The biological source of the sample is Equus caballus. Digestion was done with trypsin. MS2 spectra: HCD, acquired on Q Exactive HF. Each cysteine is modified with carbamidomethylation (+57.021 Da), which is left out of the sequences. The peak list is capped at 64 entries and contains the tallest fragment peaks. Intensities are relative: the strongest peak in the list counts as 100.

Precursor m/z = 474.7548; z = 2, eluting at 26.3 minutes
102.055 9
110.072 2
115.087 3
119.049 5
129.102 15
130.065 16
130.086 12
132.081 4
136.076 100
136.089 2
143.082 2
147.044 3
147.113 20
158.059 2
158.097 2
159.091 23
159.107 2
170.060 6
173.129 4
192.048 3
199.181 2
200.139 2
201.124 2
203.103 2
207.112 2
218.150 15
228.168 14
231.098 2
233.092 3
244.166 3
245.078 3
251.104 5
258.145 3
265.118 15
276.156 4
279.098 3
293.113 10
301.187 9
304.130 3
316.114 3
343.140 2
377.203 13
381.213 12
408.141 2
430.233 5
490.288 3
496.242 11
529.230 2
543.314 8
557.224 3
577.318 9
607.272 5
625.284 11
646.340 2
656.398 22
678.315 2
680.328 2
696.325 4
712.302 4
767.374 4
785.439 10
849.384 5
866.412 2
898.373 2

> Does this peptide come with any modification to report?
The answer is no.

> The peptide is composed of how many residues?
Residues: 8.

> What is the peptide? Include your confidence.
- YEIIEGPK: 99%

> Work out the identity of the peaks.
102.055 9 immonium E
110.072 2 ?
115.087 3 ?
119.049 5 ?
129.102 15 y1-H2O
130.065 16 ?
130.086 12 y1-NH3
132.081 4 ?
136.076 100 immonium Y
136.089 2 ?
143.082 2 ?
147.044 3 ?
147.113 20 y1
158.059 2 ?
158.097 2 ?
159.091 23 ?
159.107 2 ?
170.060 6 ?
173.129 4 ?
192.048 3 ?
199.181 2 ?
200.139 2 ?
201.124 2 ?
203.103 2 ?
207.112 2 ?
218.150 15 ?
228.168 14 ?
231.098 2 ?
233.092 3 ?
244.166 3 y2
245.078 3 ?
251.104 5 ?
258.145 3 ?
265.118 15 a2
276.156 4 ?
279.098 3 ?
293.113 10 b2
301.187 9 y3
304.130 3 ?
316.114 3 ?
343.140 2 ?
377.203 13 ?
381.213 12 ?
408.141 2 ?
430.233 5 y4
490.288 3 ?
496.242 11 ?
529.230 2 ?
543.314 8 y5
557.224 3 ?
577.318 9 ?
607.272 5 ?
625.284 11 ?
646.340 2 ?
656.398 22 y6
678.315 2 ?
680.328 2 ?
696.325 4 ?
712.302 4 ?
767.374 4 ?
785.439 10 y7
849.384 5 ?
866.412 2 ?
898.373 2 ?

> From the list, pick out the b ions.
b2.